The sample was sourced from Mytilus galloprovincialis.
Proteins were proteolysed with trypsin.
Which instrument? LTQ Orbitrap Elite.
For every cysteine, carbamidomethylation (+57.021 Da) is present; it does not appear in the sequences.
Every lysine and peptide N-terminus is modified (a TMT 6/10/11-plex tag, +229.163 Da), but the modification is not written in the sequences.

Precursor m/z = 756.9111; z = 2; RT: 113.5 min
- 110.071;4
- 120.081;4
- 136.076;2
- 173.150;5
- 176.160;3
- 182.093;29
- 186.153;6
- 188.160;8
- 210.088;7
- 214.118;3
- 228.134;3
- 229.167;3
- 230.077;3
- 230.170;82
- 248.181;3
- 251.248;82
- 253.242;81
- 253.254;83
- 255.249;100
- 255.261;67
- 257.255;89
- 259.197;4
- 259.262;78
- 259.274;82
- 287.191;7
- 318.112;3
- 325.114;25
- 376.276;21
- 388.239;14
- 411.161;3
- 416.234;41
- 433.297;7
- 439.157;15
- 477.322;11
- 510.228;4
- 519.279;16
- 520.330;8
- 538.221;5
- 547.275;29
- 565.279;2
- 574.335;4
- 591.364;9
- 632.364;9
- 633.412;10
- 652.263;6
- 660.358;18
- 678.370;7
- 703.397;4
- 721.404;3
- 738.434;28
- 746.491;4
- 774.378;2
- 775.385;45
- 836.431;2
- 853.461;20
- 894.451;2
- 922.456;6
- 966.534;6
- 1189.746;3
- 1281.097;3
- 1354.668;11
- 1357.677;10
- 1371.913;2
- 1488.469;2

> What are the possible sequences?
GEMLN(deam)FNTK
Probability correct: 99%

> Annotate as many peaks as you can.
376.28 -> y1 +K | 477.32 -> y2 +T | 591.36 -> y3 +N | 738.43 -> y4 +F | 853.46 -> y5 +N(deam) | 287.19 -> b1 +G | 416.23 -> b2 +E | 547.28 -> b3 +M | 660.36 -> b4 +L | 775.39 -> b5 +N(deam) | 922.46 -> b6 +F | 574.34 -> y3-NH3 | 721.40 -> y4-NH3 | 836.43 -> y5-NH3 | 259.20 -> a1 | 388.24 -> a2 | 519.28 -> a3 | 632.36 -> a4 | 120.08 -> imm F | 230.17 -> whole tag

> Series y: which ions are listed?
y1, y2, y3, y4 and y5.

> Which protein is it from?
Uncharacterized protein (MGAL_10B092382B, A0A8B6HP92), residues 477 to 485.

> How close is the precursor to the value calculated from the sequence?
Calculation gives m/z 756.9103, hence an error of +1.1 ppm.

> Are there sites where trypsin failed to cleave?
No, none.